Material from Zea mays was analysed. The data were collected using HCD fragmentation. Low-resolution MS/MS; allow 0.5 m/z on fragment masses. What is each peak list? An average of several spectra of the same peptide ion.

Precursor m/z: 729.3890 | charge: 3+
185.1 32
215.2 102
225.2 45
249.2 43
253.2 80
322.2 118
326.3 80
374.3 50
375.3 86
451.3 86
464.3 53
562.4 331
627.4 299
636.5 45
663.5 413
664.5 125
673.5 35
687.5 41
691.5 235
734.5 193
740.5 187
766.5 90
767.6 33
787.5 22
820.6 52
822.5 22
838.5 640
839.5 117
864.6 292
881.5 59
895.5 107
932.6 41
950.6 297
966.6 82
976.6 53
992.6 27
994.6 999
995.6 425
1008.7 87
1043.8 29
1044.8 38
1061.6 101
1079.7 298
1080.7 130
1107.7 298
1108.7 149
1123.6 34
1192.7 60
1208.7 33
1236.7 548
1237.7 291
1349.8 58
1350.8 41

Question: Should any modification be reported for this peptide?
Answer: No, none.

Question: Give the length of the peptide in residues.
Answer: 19 residues.

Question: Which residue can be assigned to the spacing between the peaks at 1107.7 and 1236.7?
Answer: Peak-to-peak difference 129.0; matches glutamate (E), residue mass 129.0.

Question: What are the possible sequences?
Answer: VEIAHIAEMIELPIDHVEK (confidence 99%)

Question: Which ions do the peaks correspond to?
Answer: y3 +VEK 375.3, y5 +DH 627.4, y6 +I 740.5, y8 +LP 950.6, y9 +E 1079.7, y10 +I 1192.7, b6 663.5, b7 +A 734.5, b9 +EM 994.6, b10 +I 1107.7, b11 +E 1236.7, b12 +L 1349.8, y7-NH3 820.6, y8-H2O 932.6, y9-H2O 1061.6, b9-H2O 976.6, a9 966.6, b6 13C 664.5, b9 13C 995.6, y9 13C 1080.7, b10 13C 1108.7, b11 13C 1237.7, b12 13C 1350.8

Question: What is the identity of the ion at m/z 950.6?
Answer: m/z 950.6, ion y8, the last 8 residues (LPIDHVEK), charge 1+.

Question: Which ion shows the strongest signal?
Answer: That peak, m/z 994.6, is b9: the first 9 residues (VEIAHIAEM), charge 1+.

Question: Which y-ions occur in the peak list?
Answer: y3, y5, y6, y8, y9 and y10.